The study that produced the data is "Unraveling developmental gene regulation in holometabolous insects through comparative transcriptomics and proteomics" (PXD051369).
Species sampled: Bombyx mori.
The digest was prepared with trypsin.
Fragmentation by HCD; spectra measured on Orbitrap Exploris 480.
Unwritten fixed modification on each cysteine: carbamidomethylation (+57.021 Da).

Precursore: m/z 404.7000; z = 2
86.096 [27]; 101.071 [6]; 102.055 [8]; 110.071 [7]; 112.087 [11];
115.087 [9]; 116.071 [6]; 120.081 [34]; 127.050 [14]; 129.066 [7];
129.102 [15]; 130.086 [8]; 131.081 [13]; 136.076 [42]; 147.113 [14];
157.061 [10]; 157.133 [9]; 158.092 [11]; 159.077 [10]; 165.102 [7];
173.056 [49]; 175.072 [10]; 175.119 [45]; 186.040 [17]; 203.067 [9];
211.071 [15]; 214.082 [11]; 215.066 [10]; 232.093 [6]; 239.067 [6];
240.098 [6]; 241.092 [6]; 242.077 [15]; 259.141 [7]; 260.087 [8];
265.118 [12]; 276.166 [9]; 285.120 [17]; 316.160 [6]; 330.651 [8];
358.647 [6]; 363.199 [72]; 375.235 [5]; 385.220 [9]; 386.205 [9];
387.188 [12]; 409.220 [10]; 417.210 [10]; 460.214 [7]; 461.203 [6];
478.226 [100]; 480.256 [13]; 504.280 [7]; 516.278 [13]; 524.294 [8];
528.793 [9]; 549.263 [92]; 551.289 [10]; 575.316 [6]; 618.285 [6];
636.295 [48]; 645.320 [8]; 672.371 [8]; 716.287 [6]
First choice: EGAAAFSR
Certainty: 0.90
Modified residues: none
Elemental formula: C34H53N11O12
Monoisotopic mass: 807.3875 Da
Precursor error: -2.6 ppm
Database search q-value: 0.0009
Neutral mass: 807.385 Da
Order not fixed by the main ion series: E1-A3, F6-S7
Assignments:
y(1)+ 175.119
y(3)+ 409.220
y(4)+ 480.256
y(5)+ 551.289
y(1)-NH3+ 158.092
b(3)-H2O+ 240.098
a(1)+ 102.055
a(2)+ 159.077
Imm-R-NH3 112.087
Imm-F 120.081
Likely co-fragmented peptide: RLDRPAESLR (3+), giving y(3)+ 375.235, b(3)+ 385.220, y(4)+ 504.280, y(5)+ 575.316, y(6)+ 672.371